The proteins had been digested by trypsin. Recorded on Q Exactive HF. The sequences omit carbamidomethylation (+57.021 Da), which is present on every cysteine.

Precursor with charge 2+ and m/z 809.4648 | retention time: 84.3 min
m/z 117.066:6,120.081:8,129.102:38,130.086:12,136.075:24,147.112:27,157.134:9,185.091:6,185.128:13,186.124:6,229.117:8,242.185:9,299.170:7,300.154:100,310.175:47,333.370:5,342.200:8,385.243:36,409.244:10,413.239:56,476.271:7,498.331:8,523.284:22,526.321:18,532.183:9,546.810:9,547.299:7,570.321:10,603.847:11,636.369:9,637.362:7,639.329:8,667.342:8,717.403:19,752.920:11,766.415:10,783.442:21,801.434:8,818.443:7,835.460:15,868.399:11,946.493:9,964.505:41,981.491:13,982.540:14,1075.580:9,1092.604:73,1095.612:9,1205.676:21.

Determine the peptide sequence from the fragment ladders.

Given a precursor m/z of 809.4648 and a charge of 2+, the neutral mass equals 1616.915 Da.

y-ion series, C-terminus onward, starting at 19.018 (water plus a proton):
y1 147.112: +128.094 = K
y2 310.175: +163.063 = Y
y3 409.244: +99.069 = V
y4 523.284: +114.040 = N
y5 636.369: +113.085 = L/I
y7 835.460: +199.091 = a gap (could be A + Q, in either order)
y8 964.505: +129.045 = E
y9 1092.604: +128.099 = K
y10 1205.676: +113.072 = L/I
Remainder from the last y ion to MH+: 412.25 = a gap (residues unknown)

The b ions, taken from the N-terminus, build up from a proton (1.007):
b2 185.128: +184.121 = a gap (could be A + L/I, in either order)
b3 300.154: +115.026 = D
b4 413.239: +113.085 = L/I
b5 526.321: +113.082 = L/I
b 982.540: +456.219 = a gap (residues unknown)

These singly charged ions give only part of the sequence: {184.121}DLLKE{199.091}LNVYK. Each L may be isoleucine.

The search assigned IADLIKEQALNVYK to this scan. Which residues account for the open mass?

- IA: calculated 184.121, observed 184.121
- QA: calculated 199.096, observed 199.091
Total: 1616.914 Da calculated, 1616.915 Da from the precursor.

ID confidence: 0.99
Peak labels:
* 147.112 = y1
* 310.175 = y2
* 409.244 = y3
* 523.284 = y4
* 636.369 = y5
* 835.460 = y7
* 964.505 = y8
* 1092.604 = y9
* 546.810 = y9^2
* 1205.676 = y10
* 717.403 = y12^2
* 752.920 = y13^2
* 185.128 = b2
* 300.154 = b3
* 413.239 = b4
* 526.321 = b5
* 982.540 = b9
* 129.102 = y1-H2O
* 130.086 = y1-NH3
* 818.443 = y7-NH3
* 946.493 = y8-H2O
* 1075.580 = y9-NH3
* 157.134 = a2
* 385.243 = a4
* 229.117 = int DL
* 242.185 = int IK
* 299.170 = int ALN
* 342.200 = int DLI
* 136.075 = Imm-Y